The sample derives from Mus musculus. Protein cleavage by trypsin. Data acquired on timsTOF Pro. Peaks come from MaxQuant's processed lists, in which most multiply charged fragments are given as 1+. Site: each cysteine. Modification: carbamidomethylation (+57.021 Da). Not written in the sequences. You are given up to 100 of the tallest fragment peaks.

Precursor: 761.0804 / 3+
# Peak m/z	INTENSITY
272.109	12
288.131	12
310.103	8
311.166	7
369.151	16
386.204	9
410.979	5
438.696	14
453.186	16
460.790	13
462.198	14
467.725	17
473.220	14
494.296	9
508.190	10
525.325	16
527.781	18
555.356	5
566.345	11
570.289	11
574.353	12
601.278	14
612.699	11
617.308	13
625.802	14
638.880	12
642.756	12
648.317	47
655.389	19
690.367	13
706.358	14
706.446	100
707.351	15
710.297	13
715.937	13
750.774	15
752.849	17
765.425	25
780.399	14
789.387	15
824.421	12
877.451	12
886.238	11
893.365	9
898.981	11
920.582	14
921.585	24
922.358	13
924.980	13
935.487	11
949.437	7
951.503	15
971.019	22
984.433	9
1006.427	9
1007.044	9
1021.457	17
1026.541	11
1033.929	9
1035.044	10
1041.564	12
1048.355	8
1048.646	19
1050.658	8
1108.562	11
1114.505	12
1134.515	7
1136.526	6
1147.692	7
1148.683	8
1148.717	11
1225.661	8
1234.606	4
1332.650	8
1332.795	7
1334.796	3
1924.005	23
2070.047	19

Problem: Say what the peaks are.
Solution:
494.296,y4
706.446,y6 +IV
920.582,y7 +K[hydroxyisobutyryl]
460.790,y7²⁺
1048.646,y8 +Q
1147.692,y9 +V
574.353,y9²⁺
1332.795,y11 +GQ
971.019,y16²⁺
1035.044,y17²⁺ +Q
648.317,b5
949.437,b8 +AET
1134.515,b10 +GQ
1924.005,y16-NH3
1026.541,y17-NH3²⁺
386.204,int TGQV

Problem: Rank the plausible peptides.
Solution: {"VIQCFAETGQVQK[hydroxyisobutyryl]IVLYAK": "90%"}

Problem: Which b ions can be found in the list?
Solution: b5, b8 and b10.

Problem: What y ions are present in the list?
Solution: y4, y6, y7, y8, y9, y11, y16 and y17.